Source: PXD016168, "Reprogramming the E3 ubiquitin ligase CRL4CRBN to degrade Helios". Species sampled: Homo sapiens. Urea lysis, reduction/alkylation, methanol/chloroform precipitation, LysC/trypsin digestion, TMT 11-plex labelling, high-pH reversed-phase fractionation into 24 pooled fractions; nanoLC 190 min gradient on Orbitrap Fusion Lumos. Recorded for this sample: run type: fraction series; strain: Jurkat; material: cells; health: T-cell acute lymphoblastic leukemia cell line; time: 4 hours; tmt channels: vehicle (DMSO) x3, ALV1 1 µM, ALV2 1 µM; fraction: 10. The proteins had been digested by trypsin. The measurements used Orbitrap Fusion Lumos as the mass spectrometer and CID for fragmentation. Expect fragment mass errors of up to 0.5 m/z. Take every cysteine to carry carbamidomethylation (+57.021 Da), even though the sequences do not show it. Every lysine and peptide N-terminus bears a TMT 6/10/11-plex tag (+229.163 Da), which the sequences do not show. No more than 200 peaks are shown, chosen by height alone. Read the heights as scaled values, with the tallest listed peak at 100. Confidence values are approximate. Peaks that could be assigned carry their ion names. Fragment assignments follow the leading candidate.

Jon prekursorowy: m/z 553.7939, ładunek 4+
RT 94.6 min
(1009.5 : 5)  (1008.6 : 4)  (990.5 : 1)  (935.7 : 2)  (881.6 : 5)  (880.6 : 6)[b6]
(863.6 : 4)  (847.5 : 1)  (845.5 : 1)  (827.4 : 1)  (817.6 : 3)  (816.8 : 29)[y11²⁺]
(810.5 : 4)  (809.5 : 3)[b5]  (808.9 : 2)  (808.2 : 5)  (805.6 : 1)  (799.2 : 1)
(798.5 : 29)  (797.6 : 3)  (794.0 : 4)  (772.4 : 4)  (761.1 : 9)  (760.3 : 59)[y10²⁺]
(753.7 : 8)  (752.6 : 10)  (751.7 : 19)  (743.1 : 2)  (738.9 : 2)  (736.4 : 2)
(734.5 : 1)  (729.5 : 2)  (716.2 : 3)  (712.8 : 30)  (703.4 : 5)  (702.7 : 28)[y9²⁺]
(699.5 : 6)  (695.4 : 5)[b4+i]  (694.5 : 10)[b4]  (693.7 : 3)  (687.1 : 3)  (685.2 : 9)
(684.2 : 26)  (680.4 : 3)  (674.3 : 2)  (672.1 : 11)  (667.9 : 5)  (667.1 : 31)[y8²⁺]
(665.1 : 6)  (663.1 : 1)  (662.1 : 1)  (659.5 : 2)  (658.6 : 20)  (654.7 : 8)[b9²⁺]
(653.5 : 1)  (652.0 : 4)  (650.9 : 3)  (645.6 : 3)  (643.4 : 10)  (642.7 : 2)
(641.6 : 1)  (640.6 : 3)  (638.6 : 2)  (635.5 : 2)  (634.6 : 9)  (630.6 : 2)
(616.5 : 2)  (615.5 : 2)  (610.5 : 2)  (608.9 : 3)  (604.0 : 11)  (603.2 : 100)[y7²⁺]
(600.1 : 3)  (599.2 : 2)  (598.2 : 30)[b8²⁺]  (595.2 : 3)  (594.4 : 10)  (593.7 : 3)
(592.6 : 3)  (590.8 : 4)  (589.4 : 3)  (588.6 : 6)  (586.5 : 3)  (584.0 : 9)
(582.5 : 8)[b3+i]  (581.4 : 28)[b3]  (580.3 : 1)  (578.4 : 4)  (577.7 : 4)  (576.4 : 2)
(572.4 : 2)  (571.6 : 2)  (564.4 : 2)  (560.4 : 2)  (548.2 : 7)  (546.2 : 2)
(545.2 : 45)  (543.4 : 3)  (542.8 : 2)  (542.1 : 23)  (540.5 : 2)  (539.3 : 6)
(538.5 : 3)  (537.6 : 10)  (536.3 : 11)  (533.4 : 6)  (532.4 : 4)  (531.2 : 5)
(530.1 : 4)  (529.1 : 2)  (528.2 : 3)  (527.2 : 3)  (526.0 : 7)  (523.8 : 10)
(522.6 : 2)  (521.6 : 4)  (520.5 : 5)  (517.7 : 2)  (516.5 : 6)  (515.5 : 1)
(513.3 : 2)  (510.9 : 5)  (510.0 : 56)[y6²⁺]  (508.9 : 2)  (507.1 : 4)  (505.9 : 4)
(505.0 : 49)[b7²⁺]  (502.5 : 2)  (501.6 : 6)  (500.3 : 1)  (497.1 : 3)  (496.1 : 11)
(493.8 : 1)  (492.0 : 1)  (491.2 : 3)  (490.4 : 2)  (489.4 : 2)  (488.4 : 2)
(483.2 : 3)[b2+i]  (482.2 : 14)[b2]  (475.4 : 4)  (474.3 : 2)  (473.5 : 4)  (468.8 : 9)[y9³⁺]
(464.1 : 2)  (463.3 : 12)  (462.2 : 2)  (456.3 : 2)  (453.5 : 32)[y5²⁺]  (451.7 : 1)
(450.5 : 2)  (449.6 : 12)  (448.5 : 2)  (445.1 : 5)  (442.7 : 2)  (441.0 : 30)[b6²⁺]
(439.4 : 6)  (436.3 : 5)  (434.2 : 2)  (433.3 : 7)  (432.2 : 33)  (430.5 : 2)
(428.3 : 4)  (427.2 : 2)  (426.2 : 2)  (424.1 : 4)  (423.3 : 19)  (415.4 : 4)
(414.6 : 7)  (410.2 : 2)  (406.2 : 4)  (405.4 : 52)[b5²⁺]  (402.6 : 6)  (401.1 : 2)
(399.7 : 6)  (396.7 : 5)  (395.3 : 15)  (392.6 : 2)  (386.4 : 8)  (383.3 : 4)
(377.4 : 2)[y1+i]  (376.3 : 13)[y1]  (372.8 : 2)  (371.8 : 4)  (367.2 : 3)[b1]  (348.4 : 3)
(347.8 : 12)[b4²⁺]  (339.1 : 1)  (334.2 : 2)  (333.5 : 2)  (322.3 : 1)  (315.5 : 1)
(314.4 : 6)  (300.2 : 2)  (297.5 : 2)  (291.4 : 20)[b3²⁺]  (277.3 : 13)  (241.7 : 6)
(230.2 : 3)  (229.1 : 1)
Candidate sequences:
1. HDVLDAQWLYDNHK (99%)
Modified residues: only the fixed ones; Calculated monoisotopic mass: 2211.1478 Da; Precursor error: -0.6 ppm; Explained intensity: 42%; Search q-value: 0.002; Source protein: H/ACA ribonucleoprotein complex subunit DKC1 (DKC1, O60832); Taxon: Homo sapiens; Measured neutral mass: 2211.146 Da; Order not shown by the fragments: Y10-H13